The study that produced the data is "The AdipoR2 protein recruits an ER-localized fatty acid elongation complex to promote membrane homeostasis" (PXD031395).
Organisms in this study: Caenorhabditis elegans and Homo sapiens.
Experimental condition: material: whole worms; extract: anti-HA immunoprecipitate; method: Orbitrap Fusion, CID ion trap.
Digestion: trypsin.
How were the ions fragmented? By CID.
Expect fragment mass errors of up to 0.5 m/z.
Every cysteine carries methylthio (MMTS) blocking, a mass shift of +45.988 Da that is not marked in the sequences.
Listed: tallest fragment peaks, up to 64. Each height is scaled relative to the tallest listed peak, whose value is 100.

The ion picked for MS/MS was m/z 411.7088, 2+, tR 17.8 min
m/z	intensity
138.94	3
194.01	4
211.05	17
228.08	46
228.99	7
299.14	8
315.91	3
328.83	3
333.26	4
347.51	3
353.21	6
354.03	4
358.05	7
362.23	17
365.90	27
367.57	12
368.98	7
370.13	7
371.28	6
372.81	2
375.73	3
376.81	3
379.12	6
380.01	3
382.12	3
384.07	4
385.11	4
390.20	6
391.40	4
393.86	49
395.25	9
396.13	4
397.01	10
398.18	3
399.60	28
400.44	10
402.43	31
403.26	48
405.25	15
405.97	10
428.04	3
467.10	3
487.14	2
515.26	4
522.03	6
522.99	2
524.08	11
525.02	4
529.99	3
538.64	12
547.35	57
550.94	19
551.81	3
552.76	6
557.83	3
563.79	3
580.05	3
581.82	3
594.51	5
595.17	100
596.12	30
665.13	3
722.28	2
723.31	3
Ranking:
#1 VQAEYGR: probable
Mods: none; Monoisotopic mass: 821.4032 Da; Share of listed intensity explained: 38%; Source protein: 3-hydroxyacyl-CoA dehydrogenase type-2 (ard-1, Q19102); Organism: Caenorhabditis elegans; Precursor neutral mass: 821.403 Da; Stretches of unproven order: Y5-R7
Peaks accounted for: 211.05 b2-NH3, 228.08 b2, 299.14 b3, 362.23 y6²⁺, 395.25 y3, 402.43 p-H2O²⁺, 428.04 b4, 524.08 y4, 525.02 y4 13C, 595.17 y5, 596.12 y5 13C, 723.31 y6